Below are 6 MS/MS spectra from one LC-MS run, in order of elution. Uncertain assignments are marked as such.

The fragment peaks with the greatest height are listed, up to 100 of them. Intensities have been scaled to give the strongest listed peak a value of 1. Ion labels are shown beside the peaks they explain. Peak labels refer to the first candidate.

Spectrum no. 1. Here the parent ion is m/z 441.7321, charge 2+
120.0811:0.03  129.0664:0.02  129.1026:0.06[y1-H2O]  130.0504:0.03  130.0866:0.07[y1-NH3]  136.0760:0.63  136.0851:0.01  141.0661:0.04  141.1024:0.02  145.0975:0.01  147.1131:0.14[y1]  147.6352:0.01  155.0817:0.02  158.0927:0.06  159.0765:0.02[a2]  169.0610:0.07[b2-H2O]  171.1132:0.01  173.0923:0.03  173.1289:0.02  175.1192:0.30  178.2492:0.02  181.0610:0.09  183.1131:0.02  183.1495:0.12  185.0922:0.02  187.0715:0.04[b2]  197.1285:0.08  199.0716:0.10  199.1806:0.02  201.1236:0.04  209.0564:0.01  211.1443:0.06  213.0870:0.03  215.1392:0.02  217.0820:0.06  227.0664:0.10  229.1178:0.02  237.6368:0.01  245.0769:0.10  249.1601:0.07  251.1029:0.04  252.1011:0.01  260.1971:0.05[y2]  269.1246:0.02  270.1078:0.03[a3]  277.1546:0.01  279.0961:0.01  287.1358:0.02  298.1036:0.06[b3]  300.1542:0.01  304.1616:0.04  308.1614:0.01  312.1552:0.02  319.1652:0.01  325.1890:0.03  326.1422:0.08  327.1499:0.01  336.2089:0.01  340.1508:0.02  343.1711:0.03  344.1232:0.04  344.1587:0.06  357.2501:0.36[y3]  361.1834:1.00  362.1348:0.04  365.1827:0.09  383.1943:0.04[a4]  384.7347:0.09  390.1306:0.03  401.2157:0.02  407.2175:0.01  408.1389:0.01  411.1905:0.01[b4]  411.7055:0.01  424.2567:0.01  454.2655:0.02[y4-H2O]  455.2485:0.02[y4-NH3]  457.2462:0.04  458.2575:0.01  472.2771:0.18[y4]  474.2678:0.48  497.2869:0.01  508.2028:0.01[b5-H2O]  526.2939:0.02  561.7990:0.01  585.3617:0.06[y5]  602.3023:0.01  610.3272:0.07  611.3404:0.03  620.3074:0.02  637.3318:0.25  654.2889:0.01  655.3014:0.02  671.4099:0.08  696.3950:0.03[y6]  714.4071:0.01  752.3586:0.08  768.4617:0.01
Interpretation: EGE(-h2o)IDPIK
Confidence: tentative, 55%
Competing matches: E(-h2o)GEIDPIK, speculative, 30%
The peaks do not settle the modification site.

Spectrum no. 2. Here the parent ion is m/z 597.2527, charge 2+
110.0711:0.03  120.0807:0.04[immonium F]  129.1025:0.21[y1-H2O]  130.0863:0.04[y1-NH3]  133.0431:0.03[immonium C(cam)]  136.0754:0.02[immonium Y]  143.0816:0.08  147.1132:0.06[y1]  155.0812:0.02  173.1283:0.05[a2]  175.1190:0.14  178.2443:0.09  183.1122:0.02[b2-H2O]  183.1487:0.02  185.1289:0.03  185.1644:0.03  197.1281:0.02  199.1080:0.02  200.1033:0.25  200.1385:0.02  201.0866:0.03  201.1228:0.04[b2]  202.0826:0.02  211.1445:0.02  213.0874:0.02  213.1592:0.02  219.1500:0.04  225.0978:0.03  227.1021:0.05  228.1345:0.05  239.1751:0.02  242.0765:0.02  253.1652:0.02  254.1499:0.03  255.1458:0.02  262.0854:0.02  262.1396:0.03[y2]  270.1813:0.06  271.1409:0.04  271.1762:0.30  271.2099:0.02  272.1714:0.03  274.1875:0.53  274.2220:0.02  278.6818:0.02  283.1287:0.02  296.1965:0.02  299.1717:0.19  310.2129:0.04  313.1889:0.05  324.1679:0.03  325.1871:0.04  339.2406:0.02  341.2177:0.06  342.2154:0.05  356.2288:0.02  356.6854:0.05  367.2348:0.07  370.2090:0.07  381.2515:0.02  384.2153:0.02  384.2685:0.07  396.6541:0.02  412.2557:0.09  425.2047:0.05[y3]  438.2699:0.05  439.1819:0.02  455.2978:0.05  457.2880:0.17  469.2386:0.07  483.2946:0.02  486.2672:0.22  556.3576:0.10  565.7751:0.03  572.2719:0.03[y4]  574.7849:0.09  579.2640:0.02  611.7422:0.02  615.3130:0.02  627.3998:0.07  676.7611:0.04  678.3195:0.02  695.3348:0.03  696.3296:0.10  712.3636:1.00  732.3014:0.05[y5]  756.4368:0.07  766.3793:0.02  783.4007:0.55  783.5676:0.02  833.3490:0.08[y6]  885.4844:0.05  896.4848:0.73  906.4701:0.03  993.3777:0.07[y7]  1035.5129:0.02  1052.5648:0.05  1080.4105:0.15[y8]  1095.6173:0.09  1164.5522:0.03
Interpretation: ISC(cam)TC(cam)FYDK
Confidence: good, 90%
Competing matches: none close

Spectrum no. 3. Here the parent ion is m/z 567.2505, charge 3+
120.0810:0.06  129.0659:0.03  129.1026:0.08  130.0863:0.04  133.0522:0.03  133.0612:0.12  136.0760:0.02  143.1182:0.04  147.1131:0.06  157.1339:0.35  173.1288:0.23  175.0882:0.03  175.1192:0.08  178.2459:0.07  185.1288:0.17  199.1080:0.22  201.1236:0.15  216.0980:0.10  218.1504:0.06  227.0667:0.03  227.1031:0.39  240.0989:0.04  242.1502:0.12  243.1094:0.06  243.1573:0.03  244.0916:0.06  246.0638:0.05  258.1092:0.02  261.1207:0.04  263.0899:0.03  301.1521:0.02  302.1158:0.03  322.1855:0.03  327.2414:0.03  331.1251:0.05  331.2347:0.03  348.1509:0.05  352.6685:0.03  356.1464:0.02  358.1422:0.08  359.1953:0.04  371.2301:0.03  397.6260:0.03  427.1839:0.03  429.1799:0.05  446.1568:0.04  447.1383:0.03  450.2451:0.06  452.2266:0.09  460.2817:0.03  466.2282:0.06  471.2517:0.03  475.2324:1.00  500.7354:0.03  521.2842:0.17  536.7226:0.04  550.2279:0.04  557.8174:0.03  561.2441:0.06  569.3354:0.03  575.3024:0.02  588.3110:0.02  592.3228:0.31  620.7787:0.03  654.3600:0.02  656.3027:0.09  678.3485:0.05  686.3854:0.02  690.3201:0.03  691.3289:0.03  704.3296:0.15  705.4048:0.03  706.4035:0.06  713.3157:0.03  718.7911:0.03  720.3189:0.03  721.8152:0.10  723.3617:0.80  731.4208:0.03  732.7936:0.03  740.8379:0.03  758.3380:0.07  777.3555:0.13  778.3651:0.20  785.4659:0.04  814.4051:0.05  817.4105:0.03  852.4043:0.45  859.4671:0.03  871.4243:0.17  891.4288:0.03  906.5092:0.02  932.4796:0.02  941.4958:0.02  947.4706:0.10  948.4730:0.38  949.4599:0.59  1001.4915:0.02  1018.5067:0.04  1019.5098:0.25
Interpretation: none found

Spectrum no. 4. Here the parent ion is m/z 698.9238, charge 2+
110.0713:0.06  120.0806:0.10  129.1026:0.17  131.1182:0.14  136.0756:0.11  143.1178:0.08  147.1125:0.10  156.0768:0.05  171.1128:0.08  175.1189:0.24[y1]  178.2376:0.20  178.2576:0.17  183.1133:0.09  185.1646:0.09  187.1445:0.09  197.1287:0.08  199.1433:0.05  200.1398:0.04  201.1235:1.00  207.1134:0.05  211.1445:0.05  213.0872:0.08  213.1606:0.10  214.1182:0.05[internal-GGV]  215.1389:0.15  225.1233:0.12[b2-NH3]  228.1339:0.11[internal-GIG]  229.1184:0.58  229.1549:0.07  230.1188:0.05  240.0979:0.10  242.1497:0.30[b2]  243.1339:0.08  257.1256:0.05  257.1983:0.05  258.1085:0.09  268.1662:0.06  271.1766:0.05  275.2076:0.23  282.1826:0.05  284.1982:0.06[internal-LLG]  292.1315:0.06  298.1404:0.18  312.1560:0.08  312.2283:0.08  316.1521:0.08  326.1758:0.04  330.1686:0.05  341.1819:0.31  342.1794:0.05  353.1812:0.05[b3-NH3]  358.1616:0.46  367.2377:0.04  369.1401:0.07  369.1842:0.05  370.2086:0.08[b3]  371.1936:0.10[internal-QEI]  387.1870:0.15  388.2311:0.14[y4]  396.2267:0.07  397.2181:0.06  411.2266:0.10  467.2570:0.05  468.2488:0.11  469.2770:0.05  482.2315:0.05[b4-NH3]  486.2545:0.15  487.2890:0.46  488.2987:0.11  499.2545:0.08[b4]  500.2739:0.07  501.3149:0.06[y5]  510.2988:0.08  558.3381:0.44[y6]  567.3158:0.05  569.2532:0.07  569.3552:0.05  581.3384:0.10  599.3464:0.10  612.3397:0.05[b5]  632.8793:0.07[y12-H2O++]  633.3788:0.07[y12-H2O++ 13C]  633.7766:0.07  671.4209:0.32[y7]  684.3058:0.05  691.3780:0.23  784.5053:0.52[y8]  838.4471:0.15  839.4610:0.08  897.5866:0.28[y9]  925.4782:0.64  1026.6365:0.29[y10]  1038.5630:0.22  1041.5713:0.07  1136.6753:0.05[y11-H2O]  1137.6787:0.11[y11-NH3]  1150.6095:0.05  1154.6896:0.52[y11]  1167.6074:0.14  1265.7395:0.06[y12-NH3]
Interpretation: IQQEILLGIGGVR isolated at M+1
Confidence: firm, 99%
Competing matches: none close

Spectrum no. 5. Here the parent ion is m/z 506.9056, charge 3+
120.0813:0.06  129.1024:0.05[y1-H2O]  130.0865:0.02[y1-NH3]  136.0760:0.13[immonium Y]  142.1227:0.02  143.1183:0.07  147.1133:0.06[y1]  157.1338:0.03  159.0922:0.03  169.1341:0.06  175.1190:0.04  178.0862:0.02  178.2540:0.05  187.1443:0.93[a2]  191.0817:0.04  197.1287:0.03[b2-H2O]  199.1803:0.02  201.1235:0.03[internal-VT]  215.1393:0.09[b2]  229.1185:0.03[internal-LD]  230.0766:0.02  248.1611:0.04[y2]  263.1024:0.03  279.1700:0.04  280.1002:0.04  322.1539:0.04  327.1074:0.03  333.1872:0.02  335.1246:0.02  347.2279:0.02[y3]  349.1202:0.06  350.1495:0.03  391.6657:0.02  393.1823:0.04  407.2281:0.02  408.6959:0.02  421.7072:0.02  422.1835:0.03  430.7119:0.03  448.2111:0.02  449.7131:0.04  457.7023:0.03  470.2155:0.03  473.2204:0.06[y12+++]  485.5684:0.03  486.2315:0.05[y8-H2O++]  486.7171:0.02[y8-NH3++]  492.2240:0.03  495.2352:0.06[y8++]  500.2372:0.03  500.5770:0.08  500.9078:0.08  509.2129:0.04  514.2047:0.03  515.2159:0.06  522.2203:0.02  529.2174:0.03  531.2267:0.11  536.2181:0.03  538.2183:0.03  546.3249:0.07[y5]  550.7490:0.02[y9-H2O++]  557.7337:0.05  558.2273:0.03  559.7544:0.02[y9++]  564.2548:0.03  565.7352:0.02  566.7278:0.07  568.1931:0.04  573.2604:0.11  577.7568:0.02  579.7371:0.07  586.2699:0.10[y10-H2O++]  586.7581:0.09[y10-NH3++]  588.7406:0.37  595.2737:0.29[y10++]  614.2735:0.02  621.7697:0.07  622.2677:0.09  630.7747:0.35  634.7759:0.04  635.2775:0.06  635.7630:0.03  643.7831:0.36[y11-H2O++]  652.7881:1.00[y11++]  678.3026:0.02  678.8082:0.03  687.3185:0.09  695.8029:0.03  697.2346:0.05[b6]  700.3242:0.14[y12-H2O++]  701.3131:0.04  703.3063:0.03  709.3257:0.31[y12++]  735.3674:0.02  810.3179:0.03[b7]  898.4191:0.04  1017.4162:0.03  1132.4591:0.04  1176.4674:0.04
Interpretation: TLDAEEIYAQVTK + a calcium ion in place of two protons (+37.947 Da) (site open)
Confidence: good, 90%
Competing matches: none close

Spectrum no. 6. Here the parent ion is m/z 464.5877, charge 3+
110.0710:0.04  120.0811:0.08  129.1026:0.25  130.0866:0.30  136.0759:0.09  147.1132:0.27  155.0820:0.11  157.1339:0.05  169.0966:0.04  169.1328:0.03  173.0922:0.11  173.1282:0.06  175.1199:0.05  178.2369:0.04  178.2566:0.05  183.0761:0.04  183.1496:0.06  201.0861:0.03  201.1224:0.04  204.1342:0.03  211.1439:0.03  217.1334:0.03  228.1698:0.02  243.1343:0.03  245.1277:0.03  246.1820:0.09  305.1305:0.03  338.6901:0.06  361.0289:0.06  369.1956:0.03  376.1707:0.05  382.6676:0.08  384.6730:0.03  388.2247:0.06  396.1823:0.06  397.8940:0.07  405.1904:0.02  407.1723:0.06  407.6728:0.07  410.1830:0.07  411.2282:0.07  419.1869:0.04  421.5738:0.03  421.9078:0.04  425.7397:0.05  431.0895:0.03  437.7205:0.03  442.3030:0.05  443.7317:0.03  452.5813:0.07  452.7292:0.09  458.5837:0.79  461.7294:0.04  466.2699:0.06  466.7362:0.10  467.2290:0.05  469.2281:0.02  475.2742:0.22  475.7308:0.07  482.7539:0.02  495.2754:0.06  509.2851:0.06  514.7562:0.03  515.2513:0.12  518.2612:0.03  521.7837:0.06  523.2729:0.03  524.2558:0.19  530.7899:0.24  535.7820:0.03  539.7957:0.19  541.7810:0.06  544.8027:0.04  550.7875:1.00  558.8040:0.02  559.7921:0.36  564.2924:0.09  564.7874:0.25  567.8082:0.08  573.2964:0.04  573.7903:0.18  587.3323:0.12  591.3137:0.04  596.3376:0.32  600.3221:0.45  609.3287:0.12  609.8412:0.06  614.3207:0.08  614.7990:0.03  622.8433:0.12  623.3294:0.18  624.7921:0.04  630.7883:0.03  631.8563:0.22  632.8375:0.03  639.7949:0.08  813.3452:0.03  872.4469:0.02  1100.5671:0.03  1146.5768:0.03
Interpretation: unknown

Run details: Sample from Moorella thermoacetica ATCC 39073. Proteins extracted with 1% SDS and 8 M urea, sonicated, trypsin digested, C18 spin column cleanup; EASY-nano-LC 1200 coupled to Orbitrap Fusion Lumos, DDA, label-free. Conditions of this sample: strain: ATCC 39073. The protein sample was treated with trypsin for digestion. Acquisition: HCD on Orbitrap Fusion Lumos.